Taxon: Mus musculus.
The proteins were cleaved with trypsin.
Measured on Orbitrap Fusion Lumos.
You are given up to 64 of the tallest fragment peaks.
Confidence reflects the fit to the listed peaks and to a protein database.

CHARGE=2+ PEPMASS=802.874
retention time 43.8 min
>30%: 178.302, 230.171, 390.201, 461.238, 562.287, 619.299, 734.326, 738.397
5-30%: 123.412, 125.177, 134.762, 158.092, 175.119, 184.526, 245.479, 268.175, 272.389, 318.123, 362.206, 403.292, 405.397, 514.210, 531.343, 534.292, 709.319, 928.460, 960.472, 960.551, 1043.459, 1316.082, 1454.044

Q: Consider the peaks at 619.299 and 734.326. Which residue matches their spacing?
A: A residue mass of 115.027, that of aspartate (D), matches the observed gap of 115.027.

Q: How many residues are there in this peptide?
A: A total of 12 residues.

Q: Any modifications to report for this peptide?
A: Yes. Reportable: a TMT 6/10/11-plex tag on the N-terminus, carbamidomethylation on C1 and carbamidomethylation on C11.

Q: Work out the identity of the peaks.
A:
m/z 175.119: y1
m/z 619.299: y5
m/z 734.326: y6
m/z 390.201: b1
m/z 461.238: b2
m/z 562.287: b3
m/z 1043.459: b8
m/z 158.092: y1-NH3
m/z 318.123: y2-NH3
m/z 362.206: a1
m/z 534.292: a3
m/z 230.171: cleaved tag

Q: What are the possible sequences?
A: (tmt)-C(cam)ATPPDDGNLC(cam)R [0.99]

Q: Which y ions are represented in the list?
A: y1, y5 and y6.